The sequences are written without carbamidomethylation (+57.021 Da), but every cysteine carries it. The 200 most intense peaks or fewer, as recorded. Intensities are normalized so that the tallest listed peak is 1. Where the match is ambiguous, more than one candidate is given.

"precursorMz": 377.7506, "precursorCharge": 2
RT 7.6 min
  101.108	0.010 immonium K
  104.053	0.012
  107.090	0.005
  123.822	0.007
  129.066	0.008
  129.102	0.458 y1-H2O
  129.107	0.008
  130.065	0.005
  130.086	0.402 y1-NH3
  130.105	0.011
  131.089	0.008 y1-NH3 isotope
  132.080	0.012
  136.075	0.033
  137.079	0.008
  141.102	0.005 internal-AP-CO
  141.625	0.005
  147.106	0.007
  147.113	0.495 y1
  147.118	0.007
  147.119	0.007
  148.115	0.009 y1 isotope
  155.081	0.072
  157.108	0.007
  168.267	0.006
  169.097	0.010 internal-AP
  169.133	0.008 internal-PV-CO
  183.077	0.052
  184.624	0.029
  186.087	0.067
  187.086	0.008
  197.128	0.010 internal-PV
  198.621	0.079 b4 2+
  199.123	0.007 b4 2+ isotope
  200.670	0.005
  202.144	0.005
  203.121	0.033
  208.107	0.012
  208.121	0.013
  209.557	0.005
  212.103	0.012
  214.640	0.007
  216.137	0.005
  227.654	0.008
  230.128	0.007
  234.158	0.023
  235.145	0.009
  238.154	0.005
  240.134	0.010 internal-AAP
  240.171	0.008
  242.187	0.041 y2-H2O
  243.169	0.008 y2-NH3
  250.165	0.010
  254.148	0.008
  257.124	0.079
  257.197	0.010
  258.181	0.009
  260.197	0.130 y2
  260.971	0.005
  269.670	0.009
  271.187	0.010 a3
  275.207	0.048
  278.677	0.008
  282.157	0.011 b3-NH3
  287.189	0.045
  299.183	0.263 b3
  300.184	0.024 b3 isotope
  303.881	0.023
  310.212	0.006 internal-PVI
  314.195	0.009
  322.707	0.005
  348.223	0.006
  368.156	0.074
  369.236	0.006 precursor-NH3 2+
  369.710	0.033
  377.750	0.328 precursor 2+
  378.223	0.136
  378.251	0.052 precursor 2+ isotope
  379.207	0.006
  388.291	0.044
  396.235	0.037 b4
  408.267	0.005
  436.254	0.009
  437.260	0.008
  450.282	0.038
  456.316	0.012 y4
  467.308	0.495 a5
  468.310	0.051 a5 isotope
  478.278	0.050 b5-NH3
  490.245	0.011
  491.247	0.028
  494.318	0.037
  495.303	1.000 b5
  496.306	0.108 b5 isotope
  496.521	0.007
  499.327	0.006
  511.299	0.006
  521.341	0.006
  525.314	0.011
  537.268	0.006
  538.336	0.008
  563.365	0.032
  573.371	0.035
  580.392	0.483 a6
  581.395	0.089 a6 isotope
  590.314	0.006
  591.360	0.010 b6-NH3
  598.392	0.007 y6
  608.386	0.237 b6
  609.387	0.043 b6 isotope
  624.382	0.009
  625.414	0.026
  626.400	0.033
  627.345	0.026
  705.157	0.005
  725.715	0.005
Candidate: RAAPVIK
P(correct): 95%
Intensity explained: 77%; Bonds covered: 5 of 6; From protein: Titin (TTN, Q8WZ42); Protein positions: 4380-4386; Species: Homo sapiens; Precursor neutral mass: 753.487 Da

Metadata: The sample derives from Homo sapiens. Deep label-free proteomics of cardiac biopsies taken during mitral valve surgery from patients with mitral valve regurgitation and dilated left atrium but no atrial fibrillation, comparing right atrium, left atrium and left ventricle. These runs cover only right atrial biopsies from three individuals, each pre-fractionated into 12 high-pH fractions. Conditions of this sample: material: right atrium biopsy; clinical group: mitral valve regurgitation; fraction: 9. The peptides come from proteins digested with trypsin. Acquired on Q Exactive with HCD.